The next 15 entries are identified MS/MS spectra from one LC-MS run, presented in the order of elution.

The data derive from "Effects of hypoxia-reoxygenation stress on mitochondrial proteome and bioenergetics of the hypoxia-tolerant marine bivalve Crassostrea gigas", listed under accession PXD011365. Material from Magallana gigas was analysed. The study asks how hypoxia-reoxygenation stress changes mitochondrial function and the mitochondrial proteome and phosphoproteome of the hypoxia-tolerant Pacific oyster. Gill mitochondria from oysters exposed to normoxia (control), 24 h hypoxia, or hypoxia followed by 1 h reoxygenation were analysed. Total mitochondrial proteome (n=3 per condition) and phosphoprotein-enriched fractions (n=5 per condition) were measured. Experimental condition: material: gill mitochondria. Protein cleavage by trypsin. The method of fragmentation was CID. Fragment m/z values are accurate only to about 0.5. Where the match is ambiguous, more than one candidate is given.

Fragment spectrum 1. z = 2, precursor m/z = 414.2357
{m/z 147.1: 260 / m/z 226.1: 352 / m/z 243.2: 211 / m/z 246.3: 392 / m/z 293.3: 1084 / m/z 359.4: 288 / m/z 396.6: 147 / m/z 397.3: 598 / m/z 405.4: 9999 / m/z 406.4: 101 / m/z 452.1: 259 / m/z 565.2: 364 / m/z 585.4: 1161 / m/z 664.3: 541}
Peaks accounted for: 405.4 precursor-H2O++, 585.4 y5, 293.3 y5++, 664.3 b6-NH3, 246.3 y2, 565.2 b5-NH3, 226.1 b2-NH3, 359.4 y3, 147.1 y1, 452.1 b4-NH3, 243.2 b2
Proposed peptide: QNPELVK (firm)

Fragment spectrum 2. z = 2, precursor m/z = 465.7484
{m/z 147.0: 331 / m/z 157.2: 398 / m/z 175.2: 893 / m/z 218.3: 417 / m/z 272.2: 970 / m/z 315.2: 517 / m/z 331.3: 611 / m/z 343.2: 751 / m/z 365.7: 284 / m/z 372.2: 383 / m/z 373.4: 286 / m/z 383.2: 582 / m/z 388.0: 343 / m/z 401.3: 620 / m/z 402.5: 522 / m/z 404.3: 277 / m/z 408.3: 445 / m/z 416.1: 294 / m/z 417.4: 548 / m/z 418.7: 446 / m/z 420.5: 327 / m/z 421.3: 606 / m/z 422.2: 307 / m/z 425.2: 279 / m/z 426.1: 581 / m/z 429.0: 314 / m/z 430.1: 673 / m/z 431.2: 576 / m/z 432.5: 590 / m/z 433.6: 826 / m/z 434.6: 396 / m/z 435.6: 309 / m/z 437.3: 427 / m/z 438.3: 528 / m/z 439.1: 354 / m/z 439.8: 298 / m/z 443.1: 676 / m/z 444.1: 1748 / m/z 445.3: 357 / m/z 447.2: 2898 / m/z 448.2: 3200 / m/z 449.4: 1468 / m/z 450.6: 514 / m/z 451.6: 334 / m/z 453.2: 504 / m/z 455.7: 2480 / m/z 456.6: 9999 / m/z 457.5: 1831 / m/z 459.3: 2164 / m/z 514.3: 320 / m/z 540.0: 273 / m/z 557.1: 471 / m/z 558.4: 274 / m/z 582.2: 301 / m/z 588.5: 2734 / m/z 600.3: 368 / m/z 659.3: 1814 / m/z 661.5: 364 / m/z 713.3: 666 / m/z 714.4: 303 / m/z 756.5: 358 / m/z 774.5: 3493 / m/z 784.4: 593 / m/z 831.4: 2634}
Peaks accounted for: 456.6 precursor-H2O++, 774.5 y8, 588.5 y6, 831.4 y9, 459.3 y5, 659.3 y7, 272.2 b3, 343.2 b4, 713.3 b8, 331.3 y3, 784.4 b9, 315.2 a4, 218.3 y2, 157.2 b2, 600.3 b7, 147.0 y1, 714.4 b8 isotope, 582.2 b7-H2O
Proposed peptide: VGDAEGAIAK (firm)

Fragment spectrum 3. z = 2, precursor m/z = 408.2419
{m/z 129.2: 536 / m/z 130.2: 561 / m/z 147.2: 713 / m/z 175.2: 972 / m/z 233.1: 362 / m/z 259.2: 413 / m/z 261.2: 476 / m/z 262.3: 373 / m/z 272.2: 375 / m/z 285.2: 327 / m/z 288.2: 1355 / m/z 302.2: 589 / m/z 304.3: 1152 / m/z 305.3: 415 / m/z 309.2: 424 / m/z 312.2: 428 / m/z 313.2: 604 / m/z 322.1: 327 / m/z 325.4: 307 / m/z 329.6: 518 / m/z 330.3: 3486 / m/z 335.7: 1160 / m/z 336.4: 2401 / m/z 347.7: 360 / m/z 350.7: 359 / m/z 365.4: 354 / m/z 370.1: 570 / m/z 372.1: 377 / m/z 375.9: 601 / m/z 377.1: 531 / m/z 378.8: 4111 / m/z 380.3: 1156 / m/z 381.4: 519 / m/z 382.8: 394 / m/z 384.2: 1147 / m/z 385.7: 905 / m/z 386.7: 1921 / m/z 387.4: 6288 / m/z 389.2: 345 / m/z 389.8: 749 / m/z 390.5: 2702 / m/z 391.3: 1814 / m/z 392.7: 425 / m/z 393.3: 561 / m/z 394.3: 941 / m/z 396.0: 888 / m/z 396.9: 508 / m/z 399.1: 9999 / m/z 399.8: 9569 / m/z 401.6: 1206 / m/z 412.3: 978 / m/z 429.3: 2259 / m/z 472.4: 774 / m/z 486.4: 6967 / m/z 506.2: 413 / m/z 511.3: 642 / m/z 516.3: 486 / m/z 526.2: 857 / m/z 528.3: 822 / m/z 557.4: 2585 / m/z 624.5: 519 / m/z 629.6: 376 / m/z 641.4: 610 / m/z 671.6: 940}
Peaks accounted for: 399.1 precursor-H2O++, 486.4 y4, 387.4 y3, 330.3 b4, 557.4 y5, 336.4 y6++, 429.3 b5, 288.2 y2, 412.3 b5-NH3, 175.2 y1, 671.6 y6, 528.3 b6, 511.3 b6-NH3, 641.4 b7, 313.2 b4-NH3, 302.2 a4, 624.5 b7-NH3, 312.2 b4-H2O, 259.2 b3
Proposed peptide: SGNAVVLR (firm)

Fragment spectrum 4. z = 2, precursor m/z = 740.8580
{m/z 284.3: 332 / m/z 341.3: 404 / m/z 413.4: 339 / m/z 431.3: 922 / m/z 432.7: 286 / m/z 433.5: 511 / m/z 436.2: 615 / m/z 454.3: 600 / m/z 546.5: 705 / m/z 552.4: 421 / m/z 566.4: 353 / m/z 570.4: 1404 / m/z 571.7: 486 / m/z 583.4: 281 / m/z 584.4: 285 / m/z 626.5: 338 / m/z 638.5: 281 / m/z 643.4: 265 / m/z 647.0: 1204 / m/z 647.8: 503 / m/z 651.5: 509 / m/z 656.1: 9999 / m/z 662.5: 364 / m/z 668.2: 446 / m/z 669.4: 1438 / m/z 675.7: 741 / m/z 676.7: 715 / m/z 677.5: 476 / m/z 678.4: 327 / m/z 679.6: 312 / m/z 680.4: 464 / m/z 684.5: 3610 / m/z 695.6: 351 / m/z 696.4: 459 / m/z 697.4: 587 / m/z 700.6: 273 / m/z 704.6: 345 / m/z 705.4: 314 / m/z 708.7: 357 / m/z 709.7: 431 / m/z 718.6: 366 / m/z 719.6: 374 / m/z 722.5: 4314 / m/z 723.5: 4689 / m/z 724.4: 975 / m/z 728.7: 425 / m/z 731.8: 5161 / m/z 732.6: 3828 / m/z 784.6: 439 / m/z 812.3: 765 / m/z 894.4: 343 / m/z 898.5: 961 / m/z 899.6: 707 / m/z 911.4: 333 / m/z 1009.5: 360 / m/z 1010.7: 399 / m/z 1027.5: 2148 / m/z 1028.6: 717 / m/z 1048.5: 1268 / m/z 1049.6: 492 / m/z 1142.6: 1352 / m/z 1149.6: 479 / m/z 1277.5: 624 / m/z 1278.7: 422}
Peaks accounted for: 656.1 y12++, 731.8 precursor-H2O++, 684.5 y13++, 1027.5 y9, 669.4 y6, 570.4 y5, 1142.6 y10, 1048.5 b10, 647.0 y12-H2O++, 898.5 y8, 812.3 b8, 1028.6 y9 isotope, 899.6 y8 isotope, 436.2 b5-H2O, 454.3 b5, 697.4 b7, 1049.6 b10 isotope, 1149.6 b11, 680.4 b7-NH3, 552.4 y5-H2O, 1009.5 y9-H2O, 894.4 b9-NH3, 911.4 b9, 583.4 b6
Proposed peptide: IGPADENDVHTQGK (firm)

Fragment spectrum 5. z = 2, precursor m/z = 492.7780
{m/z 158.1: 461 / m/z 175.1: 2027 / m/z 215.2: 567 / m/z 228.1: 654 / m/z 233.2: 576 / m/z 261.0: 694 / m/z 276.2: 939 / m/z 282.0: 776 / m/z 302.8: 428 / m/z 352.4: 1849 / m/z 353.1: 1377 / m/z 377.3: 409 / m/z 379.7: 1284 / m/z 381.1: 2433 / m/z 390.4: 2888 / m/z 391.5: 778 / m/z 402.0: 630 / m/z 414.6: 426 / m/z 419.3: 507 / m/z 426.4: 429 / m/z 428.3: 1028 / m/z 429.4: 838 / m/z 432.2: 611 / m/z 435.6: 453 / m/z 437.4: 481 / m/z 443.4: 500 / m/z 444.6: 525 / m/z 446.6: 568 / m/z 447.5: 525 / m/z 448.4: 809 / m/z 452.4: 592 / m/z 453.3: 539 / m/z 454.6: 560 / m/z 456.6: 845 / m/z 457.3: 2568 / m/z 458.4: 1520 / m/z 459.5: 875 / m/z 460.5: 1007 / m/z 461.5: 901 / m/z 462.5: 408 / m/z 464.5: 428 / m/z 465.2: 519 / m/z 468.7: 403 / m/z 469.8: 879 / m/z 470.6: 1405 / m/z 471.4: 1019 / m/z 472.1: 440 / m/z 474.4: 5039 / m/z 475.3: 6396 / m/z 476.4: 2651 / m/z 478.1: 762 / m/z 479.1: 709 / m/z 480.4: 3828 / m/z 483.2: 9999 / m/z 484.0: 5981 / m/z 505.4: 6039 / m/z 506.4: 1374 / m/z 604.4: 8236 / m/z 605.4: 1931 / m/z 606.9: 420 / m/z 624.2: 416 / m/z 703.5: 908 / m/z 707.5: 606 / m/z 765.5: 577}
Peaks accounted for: 604.4 y5, 505.4 y4, 480.4 b5, 390.4 y3, 175.1 y1, 605.4 y5 isotope, 352.4 y6++, 506.4 y4 isotope, 703.5 y6, 391.5 y3 isotope, 158.1 y1-NH3, 302.8 y5++
Proposed peptide: [-17.0265]-QAVVVDSKR (firm)

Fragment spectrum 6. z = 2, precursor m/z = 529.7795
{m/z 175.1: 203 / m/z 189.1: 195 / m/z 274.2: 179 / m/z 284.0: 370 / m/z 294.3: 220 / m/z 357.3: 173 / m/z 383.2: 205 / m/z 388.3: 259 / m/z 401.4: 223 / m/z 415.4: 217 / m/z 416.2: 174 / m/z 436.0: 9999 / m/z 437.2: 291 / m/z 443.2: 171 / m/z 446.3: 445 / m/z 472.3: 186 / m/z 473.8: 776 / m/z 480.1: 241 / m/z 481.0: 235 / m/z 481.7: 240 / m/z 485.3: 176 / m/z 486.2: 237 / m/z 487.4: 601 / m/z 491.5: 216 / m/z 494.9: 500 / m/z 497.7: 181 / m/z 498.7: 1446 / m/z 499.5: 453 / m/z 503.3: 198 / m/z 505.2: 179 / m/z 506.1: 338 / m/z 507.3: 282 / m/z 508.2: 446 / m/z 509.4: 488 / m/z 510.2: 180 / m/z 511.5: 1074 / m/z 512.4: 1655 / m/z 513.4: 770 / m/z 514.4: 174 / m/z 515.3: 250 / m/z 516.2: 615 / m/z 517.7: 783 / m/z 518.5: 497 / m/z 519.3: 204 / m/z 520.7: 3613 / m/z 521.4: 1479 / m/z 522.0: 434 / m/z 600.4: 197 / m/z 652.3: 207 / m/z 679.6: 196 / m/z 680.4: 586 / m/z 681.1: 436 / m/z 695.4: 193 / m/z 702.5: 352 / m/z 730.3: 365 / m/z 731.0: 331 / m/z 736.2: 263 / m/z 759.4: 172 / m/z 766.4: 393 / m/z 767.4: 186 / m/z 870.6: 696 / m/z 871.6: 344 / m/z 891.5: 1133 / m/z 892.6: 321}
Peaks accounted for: 436.0 y8++, 520.7 precursor-H2O++, 870.6 y8, 516.2 y4, 702.5 y6, 871.6 y8 isotope, 175.1 y1
Proposed peptide: TSPAGEIEVR (good)

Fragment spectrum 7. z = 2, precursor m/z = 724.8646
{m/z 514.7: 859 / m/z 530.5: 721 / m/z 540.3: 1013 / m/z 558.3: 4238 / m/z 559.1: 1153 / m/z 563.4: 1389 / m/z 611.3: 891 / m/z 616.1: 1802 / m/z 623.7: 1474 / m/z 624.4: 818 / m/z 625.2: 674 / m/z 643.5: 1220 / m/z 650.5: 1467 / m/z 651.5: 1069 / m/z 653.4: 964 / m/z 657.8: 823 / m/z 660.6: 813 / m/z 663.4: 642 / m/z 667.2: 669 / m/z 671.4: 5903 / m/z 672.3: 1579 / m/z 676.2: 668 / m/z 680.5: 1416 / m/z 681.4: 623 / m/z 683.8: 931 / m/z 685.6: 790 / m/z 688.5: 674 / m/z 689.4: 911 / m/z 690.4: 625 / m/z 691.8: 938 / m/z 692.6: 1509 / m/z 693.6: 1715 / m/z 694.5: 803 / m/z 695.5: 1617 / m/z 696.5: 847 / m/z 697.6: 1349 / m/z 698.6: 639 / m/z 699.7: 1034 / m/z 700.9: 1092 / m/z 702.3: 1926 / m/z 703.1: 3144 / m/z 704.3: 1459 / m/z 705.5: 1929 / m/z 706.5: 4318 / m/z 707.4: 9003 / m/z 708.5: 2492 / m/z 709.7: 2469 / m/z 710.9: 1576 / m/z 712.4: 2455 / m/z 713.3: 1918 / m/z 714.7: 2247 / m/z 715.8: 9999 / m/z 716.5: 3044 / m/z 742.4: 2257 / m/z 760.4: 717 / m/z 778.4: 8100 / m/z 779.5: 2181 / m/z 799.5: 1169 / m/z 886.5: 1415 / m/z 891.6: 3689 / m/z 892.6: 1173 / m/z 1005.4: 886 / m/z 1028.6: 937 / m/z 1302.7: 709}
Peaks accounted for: 715.8 precursor-H2O++, 707.4 y7, 778.4 y8, 671.4 b6, 558.3 b5, 891.6 y9, 708.5 y7 isotope, 742.4 b7, 779.5 y8 isotope, 616.1 y12++, 672.3 b6 isotope, 886.5 b9, 563.4 y5, 892.6 y9 isotope, 799.5 b8, 540.3 b5-H2O, 653.4 b6-H2O, 1028.6 y10, 689.4 y7-H2O, 760.4 y8-H2O, 1302.7 b13
Proposed peptide: FADSHIAGSPFTAK (firm)

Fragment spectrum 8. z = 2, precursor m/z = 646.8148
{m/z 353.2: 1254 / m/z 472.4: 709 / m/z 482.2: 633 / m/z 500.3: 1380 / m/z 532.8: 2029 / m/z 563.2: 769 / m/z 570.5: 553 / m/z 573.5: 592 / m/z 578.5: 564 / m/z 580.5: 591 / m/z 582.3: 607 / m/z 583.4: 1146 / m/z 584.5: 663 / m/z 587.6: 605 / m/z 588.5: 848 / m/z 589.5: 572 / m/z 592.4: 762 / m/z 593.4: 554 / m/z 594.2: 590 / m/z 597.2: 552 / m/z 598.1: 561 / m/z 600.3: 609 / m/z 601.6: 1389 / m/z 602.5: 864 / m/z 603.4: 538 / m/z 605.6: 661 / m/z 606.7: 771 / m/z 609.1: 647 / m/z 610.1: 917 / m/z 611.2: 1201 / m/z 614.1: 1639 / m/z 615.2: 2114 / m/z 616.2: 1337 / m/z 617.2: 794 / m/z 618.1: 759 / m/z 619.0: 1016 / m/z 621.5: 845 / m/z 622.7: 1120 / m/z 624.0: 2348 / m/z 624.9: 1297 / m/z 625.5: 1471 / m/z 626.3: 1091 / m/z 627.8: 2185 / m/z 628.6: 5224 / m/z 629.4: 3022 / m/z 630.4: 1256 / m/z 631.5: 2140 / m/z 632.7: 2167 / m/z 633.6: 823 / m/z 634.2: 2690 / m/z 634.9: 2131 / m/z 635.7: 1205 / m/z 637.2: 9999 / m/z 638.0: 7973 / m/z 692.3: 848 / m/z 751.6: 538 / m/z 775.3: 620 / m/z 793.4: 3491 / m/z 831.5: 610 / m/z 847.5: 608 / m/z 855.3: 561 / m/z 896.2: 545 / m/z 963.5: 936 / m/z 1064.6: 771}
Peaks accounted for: 793.4 y7, 532.8 y10++, 500.3 b5, 583.4 b6-H2O, 963.5 y9, 692.3 y6, 1064.6 y10, 563.2 y5, 472.4 a5, 775.3 y7-H2O, 831.5 b8
Proposed peptide: DLTGITETEEGK (firm)

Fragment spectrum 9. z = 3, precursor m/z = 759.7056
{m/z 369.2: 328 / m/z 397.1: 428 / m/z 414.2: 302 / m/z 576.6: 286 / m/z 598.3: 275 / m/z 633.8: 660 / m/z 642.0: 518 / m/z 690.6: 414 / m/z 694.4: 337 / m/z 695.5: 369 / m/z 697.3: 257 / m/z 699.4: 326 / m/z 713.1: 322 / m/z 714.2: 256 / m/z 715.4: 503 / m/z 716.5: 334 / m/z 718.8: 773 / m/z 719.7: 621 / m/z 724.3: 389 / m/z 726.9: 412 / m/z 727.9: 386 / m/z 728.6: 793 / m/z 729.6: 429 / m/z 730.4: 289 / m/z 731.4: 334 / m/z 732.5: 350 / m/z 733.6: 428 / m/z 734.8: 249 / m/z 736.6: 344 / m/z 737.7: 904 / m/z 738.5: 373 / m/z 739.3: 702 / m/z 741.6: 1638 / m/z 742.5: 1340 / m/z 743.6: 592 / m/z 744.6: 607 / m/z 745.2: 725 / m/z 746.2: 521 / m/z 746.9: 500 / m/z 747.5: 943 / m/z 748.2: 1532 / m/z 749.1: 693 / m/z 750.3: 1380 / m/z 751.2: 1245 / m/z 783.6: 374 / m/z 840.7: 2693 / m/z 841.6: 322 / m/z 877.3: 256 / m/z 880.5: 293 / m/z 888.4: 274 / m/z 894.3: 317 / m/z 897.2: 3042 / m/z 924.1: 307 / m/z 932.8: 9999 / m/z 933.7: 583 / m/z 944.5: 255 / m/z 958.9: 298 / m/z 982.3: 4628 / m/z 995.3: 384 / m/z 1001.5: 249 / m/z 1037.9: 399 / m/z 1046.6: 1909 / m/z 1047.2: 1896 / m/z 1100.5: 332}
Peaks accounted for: 932.8 y16++, 982.3 y17++, 897.2 y15++, 840.7 y14++, 1046.6 y18++, 783.6 y13++, 694.4 b7-H2O, 414.2 b4, 598.3 b6
Proposed peptide: ANEVALNEGLDRDEFLESQK (firm)

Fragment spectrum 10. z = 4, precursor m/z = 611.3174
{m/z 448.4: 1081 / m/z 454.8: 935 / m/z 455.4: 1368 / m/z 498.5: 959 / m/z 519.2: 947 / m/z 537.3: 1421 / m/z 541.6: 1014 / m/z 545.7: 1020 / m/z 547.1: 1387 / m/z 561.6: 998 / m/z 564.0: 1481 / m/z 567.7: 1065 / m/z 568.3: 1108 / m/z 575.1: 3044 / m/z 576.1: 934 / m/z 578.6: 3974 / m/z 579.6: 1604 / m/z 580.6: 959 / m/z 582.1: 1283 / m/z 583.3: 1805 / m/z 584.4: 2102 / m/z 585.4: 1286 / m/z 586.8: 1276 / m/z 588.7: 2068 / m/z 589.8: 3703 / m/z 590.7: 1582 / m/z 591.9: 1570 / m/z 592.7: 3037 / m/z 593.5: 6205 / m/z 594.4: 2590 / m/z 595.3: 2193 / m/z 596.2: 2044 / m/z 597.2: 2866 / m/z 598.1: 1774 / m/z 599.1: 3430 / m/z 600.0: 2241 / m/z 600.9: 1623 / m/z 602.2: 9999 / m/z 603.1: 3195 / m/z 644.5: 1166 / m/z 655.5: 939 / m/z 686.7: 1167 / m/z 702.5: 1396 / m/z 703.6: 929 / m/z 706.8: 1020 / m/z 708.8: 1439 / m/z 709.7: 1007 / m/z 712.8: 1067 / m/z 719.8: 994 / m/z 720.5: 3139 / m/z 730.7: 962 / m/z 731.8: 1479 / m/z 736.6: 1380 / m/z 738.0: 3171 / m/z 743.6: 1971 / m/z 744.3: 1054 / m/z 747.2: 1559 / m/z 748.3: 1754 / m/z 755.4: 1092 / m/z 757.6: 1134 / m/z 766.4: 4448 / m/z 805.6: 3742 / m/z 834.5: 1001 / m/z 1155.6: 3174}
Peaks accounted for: 578.6 b11++, 805.6 b15++, 1155.6 b11, 720.5 y7, 592.7 y6, 644.5 y12++
Proposed peptide: TIEDIAAERGVPVEEIQDTSAAK (good)

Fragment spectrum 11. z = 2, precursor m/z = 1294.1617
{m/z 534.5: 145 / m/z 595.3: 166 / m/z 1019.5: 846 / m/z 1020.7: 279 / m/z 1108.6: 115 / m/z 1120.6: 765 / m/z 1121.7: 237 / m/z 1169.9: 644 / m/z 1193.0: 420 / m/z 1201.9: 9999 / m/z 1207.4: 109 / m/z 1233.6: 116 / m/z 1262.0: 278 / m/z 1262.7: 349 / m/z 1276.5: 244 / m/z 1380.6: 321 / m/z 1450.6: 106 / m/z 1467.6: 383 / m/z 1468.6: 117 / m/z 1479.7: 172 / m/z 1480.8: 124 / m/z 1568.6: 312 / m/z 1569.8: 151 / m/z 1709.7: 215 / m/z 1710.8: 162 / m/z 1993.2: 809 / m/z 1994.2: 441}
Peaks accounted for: 1201.9 y22++, 1019.5 y9, 1993.2 y18, 1120.6 y10, 1994.2 y18 isotope, 1467.6 b14, 1380.6 y12, 1568.6 b15, 1020.7 y9 isotope, 1121.7 y10 isotope, 1709.7 y15, 1710.8 y15 isotope, 1569.8 b15 isotope, 1468.6 b14 isotope, 1233.6 y11, 1207.4 b12, 1450.6 b14-NH3
Proposed peptide: ANPPSQPSVTEVM[+15.9949]ITPTTADFIVR (good)

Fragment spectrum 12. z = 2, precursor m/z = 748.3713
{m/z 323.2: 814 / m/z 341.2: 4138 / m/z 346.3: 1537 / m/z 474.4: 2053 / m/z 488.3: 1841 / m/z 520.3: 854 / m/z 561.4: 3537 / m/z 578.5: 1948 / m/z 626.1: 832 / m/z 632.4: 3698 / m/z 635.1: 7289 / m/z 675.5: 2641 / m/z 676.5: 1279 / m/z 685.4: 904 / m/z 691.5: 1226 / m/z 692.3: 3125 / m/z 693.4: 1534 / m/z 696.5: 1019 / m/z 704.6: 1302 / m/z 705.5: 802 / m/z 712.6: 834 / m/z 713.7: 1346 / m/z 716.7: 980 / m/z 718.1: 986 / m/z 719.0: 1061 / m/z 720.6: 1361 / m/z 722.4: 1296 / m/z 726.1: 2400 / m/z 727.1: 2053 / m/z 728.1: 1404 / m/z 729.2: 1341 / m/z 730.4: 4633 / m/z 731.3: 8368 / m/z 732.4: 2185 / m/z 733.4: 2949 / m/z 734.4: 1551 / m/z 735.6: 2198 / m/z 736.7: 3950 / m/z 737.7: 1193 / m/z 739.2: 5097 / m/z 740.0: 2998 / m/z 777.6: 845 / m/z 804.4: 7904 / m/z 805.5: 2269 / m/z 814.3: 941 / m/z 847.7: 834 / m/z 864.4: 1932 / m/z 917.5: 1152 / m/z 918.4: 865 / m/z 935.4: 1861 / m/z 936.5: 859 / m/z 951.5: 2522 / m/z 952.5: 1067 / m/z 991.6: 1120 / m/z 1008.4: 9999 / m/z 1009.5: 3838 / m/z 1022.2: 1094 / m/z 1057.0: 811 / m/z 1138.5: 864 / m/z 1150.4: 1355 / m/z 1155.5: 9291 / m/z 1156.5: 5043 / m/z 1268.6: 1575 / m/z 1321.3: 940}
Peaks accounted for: 1008.4 y10, 1155.5 y11, 731.3 b7-H2O, 804.4 y8, 635.1 y12++, 739.2 precursor-H2O++, 1156.5 y11 isotope, 730.4 y7-NH3, 341.2 b3, 1009.5 y10 isotope, 632.4 y6, 561.4 y5, 692.3 b6, 675.5 b6-NH3, 951.5 y9, 805.5 y8 isotope, 474.4 y4, 578.5 y11++, 864.4 b8, 935.4 b9, 488.3 b4, 1268.6 y12, 346.3 y3, 693.4 b6 isotope, 1150.4 b11, 676.5 b6-NH3 isotope, 691.5 y13++, 917.5 b9-H2O, 952.5 y9 isotope, 1138.5 y11-NH3, 936.5 b9 isotope, 323.2 b3-H2O
Proposed peptide: NLLFGFGDASQGNR (firm)

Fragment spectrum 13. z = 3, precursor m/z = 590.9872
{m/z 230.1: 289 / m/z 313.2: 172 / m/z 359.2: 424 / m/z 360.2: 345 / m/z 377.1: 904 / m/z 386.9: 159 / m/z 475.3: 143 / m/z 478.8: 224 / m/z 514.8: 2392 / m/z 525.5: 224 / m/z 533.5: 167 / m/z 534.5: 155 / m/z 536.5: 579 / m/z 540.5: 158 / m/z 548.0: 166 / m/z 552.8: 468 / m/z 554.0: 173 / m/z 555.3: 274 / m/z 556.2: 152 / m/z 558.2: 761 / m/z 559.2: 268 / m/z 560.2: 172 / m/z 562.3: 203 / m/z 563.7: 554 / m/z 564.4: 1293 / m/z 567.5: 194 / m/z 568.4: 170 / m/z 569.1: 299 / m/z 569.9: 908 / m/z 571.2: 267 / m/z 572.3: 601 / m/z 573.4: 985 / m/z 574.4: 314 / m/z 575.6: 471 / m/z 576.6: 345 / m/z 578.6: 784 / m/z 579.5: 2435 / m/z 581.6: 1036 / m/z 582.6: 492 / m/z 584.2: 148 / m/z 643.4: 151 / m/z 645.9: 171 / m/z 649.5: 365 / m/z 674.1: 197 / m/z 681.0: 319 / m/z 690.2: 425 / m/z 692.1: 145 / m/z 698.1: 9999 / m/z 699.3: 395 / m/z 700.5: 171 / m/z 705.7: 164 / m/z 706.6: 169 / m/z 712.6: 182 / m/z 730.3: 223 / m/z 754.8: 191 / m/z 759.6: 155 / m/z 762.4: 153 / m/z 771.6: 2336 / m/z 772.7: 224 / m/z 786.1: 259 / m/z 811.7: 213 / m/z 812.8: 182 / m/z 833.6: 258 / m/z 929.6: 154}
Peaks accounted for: 698.1 y12++, 514.8 y13+++, 771.6 y13++, 377.1 b3, 536.5 y9++, 359.2 b3-H2O, 649.5 y11++, 230.1 b2, 478.8 y8++
Proposed peptide: DNM[+15.9949]PLLDAIIEKNIR (good)

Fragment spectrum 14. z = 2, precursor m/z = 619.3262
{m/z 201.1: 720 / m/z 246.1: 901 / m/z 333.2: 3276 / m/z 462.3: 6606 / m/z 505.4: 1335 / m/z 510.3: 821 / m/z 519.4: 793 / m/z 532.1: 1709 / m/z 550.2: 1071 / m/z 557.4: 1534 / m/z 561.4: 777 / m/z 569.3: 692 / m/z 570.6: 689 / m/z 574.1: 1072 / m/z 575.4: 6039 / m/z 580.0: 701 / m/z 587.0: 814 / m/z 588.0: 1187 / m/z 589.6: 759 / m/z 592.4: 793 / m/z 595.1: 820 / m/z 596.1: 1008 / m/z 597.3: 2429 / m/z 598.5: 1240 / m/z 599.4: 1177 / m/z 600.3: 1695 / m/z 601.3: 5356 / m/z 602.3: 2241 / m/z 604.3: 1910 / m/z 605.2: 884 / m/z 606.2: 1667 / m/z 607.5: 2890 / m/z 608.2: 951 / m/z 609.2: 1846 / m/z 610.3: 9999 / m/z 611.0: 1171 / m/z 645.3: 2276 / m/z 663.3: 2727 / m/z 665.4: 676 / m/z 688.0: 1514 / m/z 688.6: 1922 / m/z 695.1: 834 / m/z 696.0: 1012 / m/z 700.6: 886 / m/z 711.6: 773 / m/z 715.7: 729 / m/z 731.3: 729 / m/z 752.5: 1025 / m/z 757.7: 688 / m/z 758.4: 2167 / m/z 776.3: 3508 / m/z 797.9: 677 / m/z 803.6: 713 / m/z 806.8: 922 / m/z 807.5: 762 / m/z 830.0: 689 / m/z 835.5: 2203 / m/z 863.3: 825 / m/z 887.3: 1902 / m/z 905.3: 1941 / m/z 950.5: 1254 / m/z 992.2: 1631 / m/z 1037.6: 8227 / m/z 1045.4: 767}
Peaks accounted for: 610.3 precursor-H2O++, 1037.6 y9, 462.3 y4, 575.4 y5, 776.3 b7, 333.2 y3, 663.3 b6, 645.3 b6-H2O, 835.5 y7, 758.4 b7-H2O, 905.3 b8, 688.6 y6, 887.3 b8-H2O, 532.1 b5-H2O, 557.4 y5-H2O, 950.5 y8, 550.2 b5, 246.1 y2, 519.4 y9++, 1045.4 b10-H2O, 201.1 b2
Proposed peptide: SLSDFLLESAR (firm)

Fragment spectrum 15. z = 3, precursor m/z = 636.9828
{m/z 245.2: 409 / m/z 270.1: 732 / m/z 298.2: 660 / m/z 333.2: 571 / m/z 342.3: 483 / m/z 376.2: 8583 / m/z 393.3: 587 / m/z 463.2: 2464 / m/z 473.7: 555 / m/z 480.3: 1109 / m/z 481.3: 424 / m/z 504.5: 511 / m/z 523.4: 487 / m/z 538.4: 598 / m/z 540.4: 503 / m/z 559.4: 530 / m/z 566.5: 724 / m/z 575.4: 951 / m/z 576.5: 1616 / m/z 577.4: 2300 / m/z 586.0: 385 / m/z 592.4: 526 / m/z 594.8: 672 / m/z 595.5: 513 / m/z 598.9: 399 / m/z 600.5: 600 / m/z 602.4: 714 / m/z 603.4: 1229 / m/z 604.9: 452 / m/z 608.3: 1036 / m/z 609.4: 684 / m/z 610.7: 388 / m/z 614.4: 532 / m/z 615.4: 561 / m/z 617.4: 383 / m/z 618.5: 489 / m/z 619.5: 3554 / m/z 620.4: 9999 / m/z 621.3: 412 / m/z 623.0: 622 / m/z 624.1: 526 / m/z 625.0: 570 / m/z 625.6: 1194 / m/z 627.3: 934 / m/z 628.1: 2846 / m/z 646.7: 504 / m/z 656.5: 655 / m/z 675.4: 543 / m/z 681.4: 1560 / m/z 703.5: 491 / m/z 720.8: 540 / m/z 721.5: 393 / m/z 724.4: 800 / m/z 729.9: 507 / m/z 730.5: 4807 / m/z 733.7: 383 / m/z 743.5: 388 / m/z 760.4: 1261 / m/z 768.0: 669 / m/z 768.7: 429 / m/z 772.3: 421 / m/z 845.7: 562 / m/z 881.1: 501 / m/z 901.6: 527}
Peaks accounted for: 760.4 y6, 608.3 b5, 575.4 b10++, 538.4 y9++, 614.4 y5-H2O
Proposed peptide: DSNQYLLESVQQSLER (good)